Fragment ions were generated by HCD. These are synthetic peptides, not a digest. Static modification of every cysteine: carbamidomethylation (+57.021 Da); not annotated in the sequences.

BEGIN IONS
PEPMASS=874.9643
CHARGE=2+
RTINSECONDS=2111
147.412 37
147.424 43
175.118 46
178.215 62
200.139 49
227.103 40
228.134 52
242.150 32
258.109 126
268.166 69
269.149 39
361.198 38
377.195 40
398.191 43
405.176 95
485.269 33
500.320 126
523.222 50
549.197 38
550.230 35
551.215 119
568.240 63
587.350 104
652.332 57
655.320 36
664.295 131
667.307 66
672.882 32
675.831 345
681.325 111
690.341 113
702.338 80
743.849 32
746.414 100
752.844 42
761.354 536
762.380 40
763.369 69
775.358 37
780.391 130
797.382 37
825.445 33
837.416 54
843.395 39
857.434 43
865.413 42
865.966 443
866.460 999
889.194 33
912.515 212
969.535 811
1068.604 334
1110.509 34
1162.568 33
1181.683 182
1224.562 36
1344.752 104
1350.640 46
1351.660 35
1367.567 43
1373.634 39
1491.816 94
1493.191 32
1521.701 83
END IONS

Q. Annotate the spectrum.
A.
500.320,y4
587.350,y5
912.515,y8
969.535,y9
485.269,y9^2+
1068.604,y10
1181.683,y11
1344.752,y12
672.882,y12^2+
1491.816,y13
746.414,y13^2+
258.109,b2
405.176,b3
568.240,b4
681.325,b5
780.391,b6
837.416,b7
1162.568,b10
550.230,b4-H2O
551.215,b4-NH3
664.295,b5-NH3
762.380,b6-H2O
763.369,b6-NH3
865.966,precursor-H2O^2+
227.103,int PE

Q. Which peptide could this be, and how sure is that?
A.
* QEFYLVGPEVSPKQK (99%)

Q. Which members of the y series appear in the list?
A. y4, y5, y8, y9, y10, y11, y12 and y13.